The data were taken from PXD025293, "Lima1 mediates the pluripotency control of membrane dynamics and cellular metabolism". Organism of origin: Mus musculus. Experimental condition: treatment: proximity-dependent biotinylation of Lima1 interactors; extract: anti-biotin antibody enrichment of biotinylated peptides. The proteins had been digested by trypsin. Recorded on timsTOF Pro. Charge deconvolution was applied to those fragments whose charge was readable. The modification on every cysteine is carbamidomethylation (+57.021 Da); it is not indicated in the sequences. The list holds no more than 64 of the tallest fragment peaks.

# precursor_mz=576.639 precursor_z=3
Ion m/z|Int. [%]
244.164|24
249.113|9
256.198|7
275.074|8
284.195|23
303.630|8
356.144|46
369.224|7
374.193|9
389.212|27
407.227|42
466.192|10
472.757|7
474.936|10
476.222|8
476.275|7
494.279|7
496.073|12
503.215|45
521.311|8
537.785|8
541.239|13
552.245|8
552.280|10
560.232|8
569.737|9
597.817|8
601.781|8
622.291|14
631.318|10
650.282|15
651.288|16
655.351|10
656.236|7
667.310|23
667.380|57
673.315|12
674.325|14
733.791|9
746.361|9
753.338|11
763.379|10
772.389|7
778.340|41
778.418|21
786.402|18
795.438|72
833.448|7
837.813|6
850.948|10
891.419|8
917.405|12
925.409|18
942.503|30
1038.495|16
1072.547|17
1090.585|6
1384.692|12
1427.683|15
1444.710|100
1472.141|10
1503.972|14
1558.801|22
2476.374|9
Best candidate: GLIPEEFFQFLYPK
Probability: 0.99
Molecular formula: C87H122N16O21; Calculated mass: 1726.8970 Da; Bonds covered: 7 of 13; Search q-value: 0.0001; From protein: ATP synthase peripheral stalk subunit b, mitochondrial (Atp5pb, Q9CQQ7); Protein's organism: Mus musculus; Neutral mass: 1726.895 Da; Termini: one end was not made by the enzyme; Residues whose order the peaks leave open: G1-I3, E5-F7, F10-L11, P13-K14
Peak assignments: 244.16 y2; 407.23 y3; 667.38 y5; 795.44 y6; 942.50 y7; 674.33 y10^2; 1444.71 y11; 284.20 b3; 786.40 b7; 778.42 y6-17; 1072.55 y8-17; 1427.68 y11-17; 256.20 a3; 356.14 PEE internal; 503.22 PEEF internal; 552.25 EFFQ internal; 552.28 QFLY internal; 650.28 PEEFF internal; 778.34 PEEFFQ internal